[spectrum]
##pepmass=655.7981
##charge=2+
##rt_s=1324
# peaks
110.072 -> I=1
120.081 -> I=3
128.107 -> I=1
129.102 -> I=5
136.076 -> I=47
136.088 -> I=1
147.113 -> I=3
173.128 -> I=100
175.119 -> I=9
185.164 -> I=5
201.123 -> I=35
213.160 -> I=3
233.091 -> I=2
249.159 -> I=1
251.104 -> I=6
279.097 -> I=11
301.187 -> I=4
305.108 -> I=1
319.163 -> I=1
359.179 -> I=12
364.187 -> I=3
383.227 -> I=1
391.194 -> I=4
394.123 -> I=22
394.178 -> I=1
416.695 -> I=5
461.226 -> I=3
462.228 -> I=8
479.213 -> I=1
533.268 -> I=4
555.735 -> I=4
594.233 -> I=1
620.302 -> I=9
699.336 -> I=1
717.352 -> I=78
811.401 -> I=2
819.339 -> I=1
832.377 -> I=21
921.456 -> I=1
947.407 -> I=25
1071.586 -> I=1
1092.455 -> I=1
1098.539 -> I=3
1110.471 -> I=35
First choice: SIYDDPSAASER, very high, 99%
Chemical formula: C54H83N15O23
Theoretical neutral mass: 1309.5786 Da
Error: +2.3 ppm
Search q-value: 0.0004
Order not shown by the fragments: S1-I2, S10-E11
Assignments: 173.128 -> a2, 717.352 -> y7, 136.076 -> Imm-Y, 1110.471 -> y10, 201.123 -> b2, 947.407 -> y9, 394.123 -> internal YDD, 832.377 -> y8, 359.179 -> y7^2, 279.097 -> internal YD, 175.119 -> y1, 620.302 -> y6, 462.228 -> y4, 251.104 -> internal YD-CO, 416.695 -> y8^2, 391.194 -> y3, 533.268 -> y5, 555.735 -> y10^2, 364.187 -> b3, 699.336 -> y7-H2O, 1092.455 -> y10-H2O, 479.213 -> b4

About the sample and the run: Sample species: Psylliodes chrysocephalus. Recorded for this sample: material: whole body, adult females (pool of 4). Protease for the digest: trypsin. Fragment spectra were generated by HCD and measured on Q Exactive.